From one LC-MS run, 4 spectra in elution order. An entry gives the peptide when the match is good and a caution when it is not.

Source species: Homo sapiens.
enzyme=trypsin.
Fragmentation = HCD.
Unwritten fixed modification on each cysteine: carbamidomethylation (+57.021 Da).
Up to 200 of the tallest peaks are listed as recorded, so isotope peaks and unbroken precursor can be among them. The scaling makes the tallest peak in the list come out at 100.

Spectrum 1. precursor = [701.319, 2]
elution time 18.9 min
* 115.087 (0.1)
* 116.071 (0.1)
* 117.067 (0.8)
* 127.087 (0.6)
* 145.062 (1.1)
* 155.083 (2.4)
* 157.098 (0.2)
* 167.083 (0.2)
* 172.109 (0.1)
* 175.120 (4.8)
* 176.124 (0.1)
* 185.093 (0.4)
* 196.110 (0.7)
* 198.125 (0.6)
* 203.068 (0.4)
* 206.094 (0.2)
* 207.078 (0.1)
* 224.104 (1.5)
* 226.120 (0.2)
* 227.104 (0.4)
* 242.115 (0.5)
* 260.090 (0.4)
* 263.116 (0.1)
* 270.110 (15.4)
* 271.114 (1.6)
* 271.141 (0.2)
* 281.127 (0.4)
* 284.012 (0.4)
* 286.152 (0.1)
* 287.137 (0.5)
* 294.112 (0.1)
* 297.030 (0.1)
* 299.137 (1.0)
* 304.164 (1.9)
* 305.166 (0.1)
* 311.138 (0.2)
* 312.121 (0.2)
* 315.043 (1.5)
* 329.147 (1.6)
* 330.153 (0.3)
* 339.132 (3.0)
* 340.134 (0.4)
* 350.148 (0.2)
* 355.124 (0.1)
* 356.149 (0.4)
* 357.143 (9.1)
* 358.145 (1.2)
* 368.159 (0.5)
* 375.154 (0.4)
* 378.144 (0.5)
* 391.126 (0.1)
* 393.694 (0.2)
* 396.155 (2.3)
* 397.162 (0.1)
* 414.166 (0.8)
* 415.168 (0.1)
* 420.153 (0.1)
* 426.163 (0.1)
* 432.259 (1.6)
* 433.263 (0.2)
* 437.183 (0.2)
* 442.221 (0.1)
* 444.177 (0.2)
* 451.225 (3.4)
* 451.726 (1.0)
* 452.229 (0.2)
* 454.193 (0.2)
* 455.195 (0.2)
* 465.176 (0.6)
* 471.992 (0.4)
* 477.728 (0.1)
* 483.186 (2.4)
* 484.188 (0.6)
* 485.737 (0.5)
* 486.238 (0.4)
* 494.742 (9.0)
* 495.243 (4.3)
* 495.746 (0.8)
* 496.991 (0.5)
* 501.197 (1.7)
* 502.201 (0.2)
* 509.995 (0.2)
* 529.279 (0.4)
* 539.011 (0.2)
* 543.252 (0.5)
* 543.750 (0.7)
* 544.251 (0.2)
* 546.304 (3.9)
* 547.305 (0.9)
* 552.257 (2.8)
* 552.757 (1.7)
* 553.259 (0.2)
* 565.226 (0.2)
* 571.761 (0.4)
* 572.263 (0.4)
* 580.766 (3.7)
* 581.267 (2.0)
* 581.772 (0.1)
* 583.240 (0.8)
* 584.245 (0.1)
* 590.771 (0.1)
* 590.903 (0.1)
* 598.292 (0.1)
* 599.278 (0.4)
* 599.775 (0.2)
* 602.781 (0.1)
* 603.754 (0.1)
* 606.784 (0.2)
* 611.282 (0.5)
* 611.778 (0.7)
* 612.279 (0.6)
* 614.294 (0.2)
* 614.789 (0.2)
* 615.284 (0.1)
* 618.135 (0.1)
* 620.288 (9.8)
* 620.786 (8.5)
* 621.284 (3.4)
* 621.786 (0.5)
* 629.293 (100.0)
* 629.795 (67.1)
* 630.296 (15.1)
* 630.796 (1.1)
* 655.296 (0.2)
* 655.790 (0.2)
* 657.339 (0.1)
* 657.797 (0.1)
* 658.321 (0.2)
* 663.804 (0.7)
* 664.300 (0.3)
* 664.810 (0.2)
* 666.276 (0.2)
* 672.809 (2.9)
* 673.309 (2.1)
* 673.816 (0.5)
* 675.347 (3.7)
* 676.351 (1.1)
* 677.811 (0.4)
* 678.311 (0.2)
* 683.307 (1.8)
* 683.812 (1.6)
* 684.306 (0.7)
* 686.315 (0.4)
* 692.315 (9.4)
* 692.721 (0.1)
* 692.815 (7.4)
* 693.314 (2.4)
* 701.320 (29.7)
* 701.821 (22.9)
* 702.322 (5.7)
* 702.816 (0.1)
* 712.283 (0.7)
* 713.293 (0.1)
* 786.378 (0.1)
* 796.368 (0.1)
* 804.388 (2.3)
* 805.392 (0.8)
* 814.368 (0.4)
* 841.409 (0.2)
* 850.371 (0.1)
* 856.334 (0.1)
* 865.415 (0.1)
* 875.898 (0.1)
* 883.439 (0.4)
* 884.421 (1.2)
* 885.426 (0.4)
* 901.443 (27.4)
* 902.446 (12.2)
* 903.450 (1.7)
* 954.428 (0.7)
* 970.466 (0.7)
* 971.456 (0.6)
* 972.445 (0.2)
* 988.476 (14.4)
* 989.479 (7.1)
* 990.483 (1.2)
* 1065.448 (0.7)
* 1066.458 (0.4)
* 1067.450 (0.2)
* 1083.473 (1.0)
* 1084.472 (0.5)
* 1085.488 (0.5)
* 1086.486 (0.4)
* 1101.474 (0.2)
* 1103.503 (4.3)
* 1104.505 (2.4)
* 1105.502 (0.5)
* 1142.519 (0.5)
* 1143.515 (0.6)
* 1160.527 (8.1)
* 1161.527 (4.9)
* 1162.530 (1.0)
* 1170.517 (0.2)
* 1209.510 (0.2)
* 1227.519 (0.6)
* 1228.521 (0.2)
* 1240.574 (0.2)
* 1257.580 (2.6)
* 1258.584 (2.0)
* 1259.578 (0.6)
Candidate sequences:
1) GSPGDSPEENKER [very strong, 99%]
Monoisotopic mass: 1400.6168 Da
Species: Homo sapiens
Matched peaks:
- a2, 117.067
- internal PG-CO, 127.087
- b2, 145.062
- internal PG, 155.083
- internal SP-CO, 157.098
- internal SP-H2O, 167.083
- y1, 175.120
- y1 13C, 176.124
- internal SP, 185.093
- internal DS, 203.068
- b3-H2O, 224.104
- internal PE, 227.104
- b3, 242.115
- internal GDS, 260.090
- internal PGD, 270.110
- internal PGD 13C, 271.114
- a4, 271.141
- b4-H2O, 281.127
- y2-H2O, 286.152
- y2-NH3, 287.137
- b4, 299.137
- y2, 304.164
- y2 13C, 305.166
- internal PEE, 356.149
- internal SPGD, 357.143
- internal SPGD 13C, 358.145
- y6-H2O^2, 393.694
- b5-H2O, 396.155
- b5-H2O 13C, 397.162
- b5, 414.166
- b5 13C, 415.168
- y3, 432.259
- y3 13C, 433.263
- y7-H2O^2, 442.221
- y7^2, 451.225
- y7^2 13C, 451.726
- y7^2 13C2, 452.229
- internal PGDSP, 454.193
- b6-H2O, 483.186
- b6-H2O 13C, 484.188
- y8-H2O^2, 485.737
- y8-H2O^2 13C, 486.238
- y8^2, 494.742
- y8^2 13C, 495.243
- y8^2 13C2, 495.746
- b6, 501.197
- b6 13C, 502.201
- y4-NH3, 529.279
- y9-H2O^2, 543.252
- y9-H2O^2 13C, 543.750
- y9-H2O^2 13C2, 544.251
- y4, 546.304
- y4 13C, 547.305
- y9^2, 552.257
- y9^2 13C, 552.757
- y9^2 13C2, 553.259
- y10-H2O^2, 571.761
- y10-H2O^2 13C, 572.263
- y10^2, 580.766
- y10^2 13C, 581.267
- y10^2 13C2, 581.772
- internal PGDSPE, 583.240
- internal PGDSPE 13C, 584.245
- y11-H2O^2, 620.288
- y11-H2O^2 13C, 620.786
- y11-H2O^2 13C2, 621.284
- y11-H2O^2 13C3, 621.786
- y11^2, 629.293
- y11^2 13C, 629.795
- y11^2 13C2, 630.296
- y11^2 13C3, 630.796
- y5-H2O, 657.339
- y5-NH3, 658.321
- y12-H2O^2, 663.804
- y12-H2O^2 13C, 664.300
- y12^2, 672.809
- y12^2 13C, 673.309
- y12^2 13C2, 673.816
- y5, 675.347
- y5 13C, 676.351
- p-H2O^2, 692.315
- p-H2O^2 13C, 692.815
- p-H2O^2 13C2, 693.314
- p^2, 701.320
- p^2 13C, 701.821
- p^2 13C2, 702.322
- y6-H2O, 786.378
- y6, 804.388
- y6 13C, 805.392
- b9, 856.334
- y7-H2O, 883.439
- y7-NH3, 884.421
- y7-NH3 13C, 885.426
- y7, 901.443
- y7 13C, 902.446
- y7 13C2, 903.450
- y8-H2O, 970.466
- y8-NH3, 971.456
- y8, 988.476
- y8 13C, 989.479
- y8 13C2, 990.483
- y9-H2O, 1085.488
- y9-H2O 13C, 1086.486
- y9, 1103.503
- y9 13C, 1104.505
- y9 13C2, 1105.502
- y10-H2O, 1142.519
- y10-H2O 13C, 1143.515
- y10, 1160.527
- y10 13C, 1161.527
- y10 13C2, 1162.530
- b12-H2O, 1209.510
- b12, 1227.519
- b12 13C, 1228.521
- y11, 1257.580
- y11 13C, 1258.584
- y11 13C2, 1259.578

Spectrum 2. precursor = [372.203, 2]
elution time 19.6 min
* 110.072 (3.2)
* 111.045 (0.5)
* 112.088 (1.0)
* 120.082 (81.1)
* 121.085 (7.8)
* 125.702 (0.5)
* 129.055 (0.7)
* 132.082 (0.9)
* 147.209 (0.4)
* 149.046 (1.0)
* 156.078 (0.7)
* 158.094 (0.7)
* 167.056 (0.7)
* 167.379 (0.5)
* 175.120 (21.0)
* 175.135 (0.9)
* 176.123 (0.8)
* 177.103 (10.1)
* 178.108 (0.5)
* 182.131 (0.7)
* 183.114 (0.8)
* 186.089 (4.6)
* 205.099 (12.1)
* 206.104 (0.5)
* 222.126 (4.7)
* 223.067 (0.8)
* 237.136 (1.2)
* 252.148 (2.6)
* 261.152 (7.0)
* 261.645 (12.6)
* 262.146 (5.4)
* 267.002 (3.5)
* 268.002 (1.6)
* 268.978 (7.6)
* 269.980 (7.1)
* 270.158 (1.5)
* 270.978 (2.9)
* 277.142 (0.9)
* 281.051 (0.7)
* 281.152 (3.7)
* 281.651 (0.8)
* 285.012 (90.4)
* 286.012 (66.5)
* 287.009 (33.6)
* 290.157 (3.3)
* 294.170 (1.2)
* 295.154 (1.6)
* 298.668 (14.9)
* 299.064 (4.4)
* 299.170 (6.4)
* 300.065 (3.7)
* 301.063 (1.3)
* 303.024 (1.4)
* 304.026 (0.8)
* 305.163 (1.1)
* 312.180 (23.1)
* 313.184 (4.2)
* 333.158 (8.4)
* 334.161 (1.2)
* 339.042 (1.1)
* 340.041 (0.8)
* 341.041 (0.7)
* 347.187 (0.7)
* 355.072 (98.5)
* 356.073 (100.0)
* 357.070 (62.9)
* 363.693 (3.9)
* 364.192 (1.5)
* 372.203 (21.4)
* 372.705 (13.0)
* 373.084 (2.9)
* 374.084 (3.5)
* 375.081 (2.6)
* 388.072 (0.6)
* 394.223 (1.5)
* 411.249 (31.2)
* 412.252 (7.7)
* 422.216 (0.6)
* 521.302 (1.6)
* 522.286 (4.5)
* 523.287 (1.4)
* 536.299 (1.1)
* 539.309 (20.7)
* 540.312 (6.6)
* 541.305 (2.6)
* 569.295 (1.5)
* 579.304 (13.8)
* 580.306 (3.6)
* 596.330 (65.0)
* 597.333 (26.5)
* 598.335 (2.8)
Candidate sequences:
1) FGQVHR [very strong, 99%]
Monoisotopic mass: 742.3875 Da
Species: Homo sapiens
Matched peaks:
- imm H, 110.072
- imm R-NH3, 112.088
- imm F, 120.082
- imm F 13C, 121.085
- y1-NH3, 158.094
- y1, 175.120
- y1 13C, 176.123
- a2, 177.103
- a2 13C, 178.108
- internal GQ, 186.089
- b2, 205.099
- b2 13C, 206.104
- internal VH, 237.136
- y4-NH3^2, 261.645
- y4-NH3^2 13C, 262.146
- y4^2, 270.158
- y5-NH3^2, 290.157
- y2-H2O, 294.170
- y2-NH3, 295.154
- y5^2, 298.668
- y5^2 13C, 299.170
- a3, 305.163
- y2, 312.180
- y2 13C, 313.184
- b3, 333.158
- b3 13C, 334.161
- p-NH3^2, 363.693
- p-NH3^2 13C, 364.192
- p^2, 372.203
- p^2 13C, 372.705
- y3-NH3, 394.223
- y3, 411.249
- y3 13C, 412.252
- internal GQVH, 422.216
- y4-H2O, 521.302
- y4-NH3, 522.286
- y4-NH3 13C, 523.287
- y4, 539.309
- y4 13C, 540.312
- y5-NH3, 579.304
- y5-NH3 13C, 580.306
- y5, 596.330
- y5 13C, 597.333
- y5 13C2, 598.335

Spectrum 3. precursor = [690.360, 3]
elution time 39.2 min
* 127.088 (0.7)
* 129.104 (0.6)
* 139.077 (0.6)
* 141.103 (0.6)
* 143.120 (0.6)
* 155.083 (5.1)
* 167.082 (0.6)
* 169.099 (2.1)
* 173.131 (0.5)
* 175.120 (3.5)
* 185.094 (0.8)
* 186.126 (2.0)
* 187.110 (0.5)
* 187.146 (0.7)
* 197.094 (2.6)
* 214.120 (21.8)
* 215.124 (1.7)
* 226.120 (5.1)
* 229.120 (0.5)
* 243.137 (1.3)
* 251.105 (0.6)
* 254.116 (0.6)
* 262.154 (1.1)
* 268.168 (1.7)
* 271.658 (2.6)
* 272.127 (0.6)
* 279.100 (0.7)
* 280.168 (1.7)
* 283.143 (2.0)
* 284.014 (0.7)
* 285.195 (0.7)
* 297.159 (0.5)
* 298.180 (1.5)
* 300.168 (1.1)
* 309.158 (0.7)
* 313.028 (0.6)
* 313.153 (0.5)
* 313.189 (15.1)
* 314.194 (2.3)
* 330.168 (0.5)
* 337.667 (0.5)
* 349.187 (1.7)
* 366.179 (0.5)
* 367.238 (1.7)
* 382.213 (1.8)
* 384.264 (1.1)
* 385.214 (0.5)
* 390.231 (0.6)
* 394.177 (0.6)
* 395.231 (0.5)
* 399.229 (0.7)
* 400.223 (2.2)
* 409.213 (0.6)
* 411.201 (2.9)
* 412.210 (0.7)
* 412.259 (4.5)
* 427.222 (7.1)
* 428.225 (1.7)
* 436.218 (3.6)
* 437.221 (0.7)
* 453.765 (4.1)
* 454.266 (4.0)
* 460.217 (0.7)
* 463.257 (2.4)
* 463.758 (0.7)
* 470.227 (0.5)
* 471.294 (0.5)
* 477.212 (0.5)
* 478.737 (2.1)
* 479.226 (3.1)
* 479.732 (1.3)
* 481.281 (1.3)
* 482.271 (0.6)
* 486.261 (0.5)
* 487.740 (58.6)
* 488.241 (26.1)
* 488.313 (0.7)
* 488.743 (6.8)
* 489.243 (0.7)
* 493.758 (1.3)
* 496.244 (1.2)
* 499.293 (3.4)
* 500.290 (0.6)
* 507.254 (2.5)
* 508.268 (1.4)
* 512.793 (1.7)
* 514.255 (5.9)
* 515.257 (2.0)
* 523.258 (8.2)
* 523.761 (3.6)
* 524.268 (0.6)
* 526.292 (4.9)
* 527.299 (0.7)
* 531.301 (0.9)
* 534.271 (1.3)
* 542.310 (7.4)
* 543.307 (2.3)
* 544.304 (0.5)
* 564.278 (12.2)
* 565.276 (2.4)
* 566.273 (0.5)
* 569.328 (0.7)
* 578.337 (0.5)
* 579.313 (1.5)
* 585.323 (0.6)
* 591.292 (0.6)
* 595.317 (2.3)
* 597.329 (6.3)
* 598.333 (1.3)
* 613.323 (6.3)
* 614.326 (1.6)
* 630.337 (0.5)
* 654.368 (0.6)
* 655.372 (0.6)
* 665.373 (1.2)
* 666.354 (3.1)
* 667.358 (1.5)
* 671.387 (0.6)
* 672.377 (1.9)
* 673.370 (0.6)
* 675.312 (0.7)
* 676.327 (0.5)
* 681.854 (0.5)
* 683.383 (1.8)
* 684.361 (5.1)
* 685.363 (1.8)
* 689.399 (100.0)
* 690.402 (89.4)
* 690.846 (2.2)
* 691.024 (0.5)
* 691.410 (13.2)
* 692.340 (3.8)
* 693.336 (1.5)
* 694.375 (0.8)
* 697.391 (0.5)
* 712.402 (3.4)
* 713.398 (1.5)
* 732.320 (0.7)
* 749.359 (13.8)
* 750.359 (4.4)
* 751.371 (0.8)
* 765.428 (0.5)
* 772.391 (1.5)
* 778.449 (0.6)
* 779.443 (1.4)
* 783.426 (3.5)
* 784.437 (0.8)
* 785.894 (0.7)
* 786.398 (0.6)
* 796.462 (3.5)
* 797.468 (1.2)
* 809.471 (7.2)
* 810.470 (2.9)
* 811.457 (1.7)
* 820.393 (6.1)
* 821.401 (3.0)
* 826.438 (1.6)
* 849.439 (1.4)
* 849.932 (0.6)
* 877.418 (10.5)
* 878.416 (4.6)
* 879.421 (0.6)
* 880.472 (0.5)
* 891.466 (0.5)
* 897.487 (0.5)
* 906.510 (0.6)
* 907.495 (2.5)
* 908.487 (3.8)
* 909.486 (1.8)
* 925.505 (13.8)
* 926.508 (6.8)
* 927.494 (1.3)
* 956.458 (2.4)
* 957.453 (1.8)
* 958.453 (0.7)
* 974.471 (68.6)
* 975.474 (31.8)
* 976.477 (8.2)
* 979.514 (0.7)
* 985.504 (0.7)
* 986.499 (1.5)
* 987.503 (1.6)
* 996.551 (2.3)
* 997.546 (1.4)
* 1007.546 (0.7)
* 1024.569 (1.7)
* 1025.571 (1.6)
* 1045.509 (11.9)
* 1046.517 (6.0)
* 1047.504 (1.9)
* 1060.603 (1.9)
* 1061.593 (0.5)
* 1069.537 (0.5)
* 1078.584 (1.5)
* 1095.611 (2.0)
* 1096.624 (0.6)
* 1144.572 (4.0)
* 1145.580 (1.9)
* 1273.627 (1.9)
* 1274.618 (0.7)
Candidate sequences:
1) VNVVSPSLEVAPGAGQGASSSR [very strong, 99%]
Monoisotopic mass: 2068.0549 Da
Species: Homo sapiens
Matched peaks:
- internal PG-CO, 127.088
- internal AP-CO, 141.103
- internal PG, 155.083
- internal SP-H2O, 167.082
- internal AP, 169.099
- y1, 175.120
- internal SP, 185.094
- a2, 186.126
- internal VS, 187.110
- b2-NH3, 197.094
- b2, 214.120
- b2 13C, 215.124
- internal APG, 226.120
- internal EV, 229.120
- internal LE, 243.137
- internal SPS-H2O, 254.116
- y2, 262.154
- internal VAP, 268.168
- internal SPS, 272.127
- internal PSL-H2O, 280.168
- internal PGAG, 283.143
- a3, 285.195
- internal APGA, 297.159
- internal PSL, 298.180
- b3, 313.189
- b3 13C, 314.194
- internal SLE, 330.168
- y7-H2O^2, 337.667
- y3, 349.187
- y8-H2O^2, 366.179
- a4, 384.264
- b4-NH3, 395.231
- internal NVVS, 400.223
- internal PGAGQ, 411.201
- b4, 412.259
- internal PSLE, 427.222
- internal PSLE 13C, 428.225
- y4, 436.218
- y4 13C, 437.221
- a5, 471.294
- y11-H2O^2, 478.737
- y11-NH3^2, 479.226
- b5-H2O, 481.281
- y11^2, 487.740
- y11^2 13C, 488.241
- y11^2 13C2, 488.743
- y11^2 13C3, 489.243
- b5, 499.293
- y5, 507.254
- y12-H2O^2, 514.255
- y12^2, 523.258
- y12^2 13C, 523.761
- internal PSLEV, 526.292
- internal PSLEV 13C, 527.299
- y6, 564.278
- y6 13C, 565.276
- b6-H2O, 578.337
- b6-NH3, 579.313
- internal PSLEVA, 597.329
- internal PSLEVA 13C, 598.333
- b7-H2O, 665.373
- b7-NH3, 666.354
- b7-NH3 13C, 667.358
- y7-NH3, 675.312
- b7, 683.383
- p-H2O^3, 684.361
- y7, 692.340
- y8, 749.359
- y8 13C, 750.359
- b8-H2O, 778.449
- y17^2, 785.894
- y17^2 13C, 786.398
- b8, 796.462
- b8 13C, 797.468
- y9, 820.393
- y9 13C, 821.401
- y10, 877.418
- y10 13C, 878.416
- y10 13C2, 879.421
- b9-H2O, 907.495
- b9-NH3, 908.487
- b9-NH3 13C, 909.486
- b9, 925.505
- b9 13C, 926.508
- y11-H2O, 956.458
- y11-H2O 13C, 957.453
- y11-H2O 13C2, 958.453
- y11, 974.471
- y11 13C, 975.474
- y11 13C2, 976.477
- y21^2, 985.504
- b10-NH3, 1007.546
- b10, 1024.569
- b10 13C, 1025.571
- y12, 1045.509
- y12 13C, 1046.517
- b11-NH3, 1078.584
- b11, 1095.611
- b11 13C, 1096.624
- y13, 1144.572
- y13 13C, 1145.580
- y14, 1273.627

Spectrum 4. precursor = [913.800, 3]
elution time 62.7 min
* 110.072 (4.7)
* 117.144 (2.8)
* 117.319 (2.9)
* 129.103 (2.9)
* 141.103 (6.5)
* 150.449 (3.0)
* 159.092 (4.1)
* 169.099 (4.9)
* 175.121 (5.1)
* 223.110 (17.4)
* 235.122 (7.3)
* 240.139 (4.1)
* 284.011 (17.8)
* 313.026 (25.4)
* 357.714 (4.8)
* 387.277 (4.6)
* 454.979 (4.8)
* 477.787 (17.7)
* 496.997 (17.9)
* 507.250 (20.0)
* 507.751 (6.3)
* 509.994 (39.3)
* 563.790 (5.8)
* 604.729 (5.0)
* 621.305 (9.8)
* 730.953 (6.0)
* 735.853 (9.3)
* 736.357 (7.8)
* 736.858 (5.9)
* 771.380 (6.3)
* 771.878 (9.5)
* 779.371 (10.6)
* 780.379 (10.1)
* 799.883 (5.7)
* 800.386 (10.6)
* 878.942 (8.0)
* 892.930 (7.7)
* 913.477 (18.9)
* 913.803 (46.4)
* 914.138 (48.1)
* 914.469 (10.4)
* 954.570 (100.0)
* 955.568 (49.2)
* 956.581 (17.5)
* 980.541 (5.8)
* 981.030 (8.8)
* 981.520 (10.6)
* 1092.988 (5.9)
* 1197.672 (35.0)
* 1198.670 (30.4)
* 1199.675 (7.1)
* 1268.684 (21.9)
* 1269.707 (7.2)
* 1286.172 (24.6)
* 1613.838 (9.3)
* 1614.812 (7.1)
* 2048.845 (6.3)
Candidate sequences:
1) APGPGGADGVPHIDTQ[Deamidated]AGWPEVLELVR [moderate, 70%]
2) APGPGGADGVPHIDTQAGWPEVLELVR as its M+1 isotope [very weak, 20%]
Species: Homo sapiens
Matched peaks (first sequence):
- imm H, 110.072
- a2, 141.103
- imm W, 159.092
- b2, 169.099
- y1, 175.121
- internal PH, 235.122
- y3, 387.277
- y8^2, 477.787
- b12^2, 507.250
- b12^2 13C, 507.751
- b13^2, 563.790
- b14^2, 621.305
- b17^2, 771.878
- b10, 779.371
- b10 13C, 780.379
- b18^2, 800.386
- p^3, 913.803
- p^3 13C, 914.138
- p^3 13C2, 914.469
- y8, 954.570
- y8 13C, 955.568
- y17^2, 981.030
- y10, 1197.672
- y10 13C, 1198.670
- y10 13C2, 1199.675
- y25^2, 1286.172
- y14, 1613.838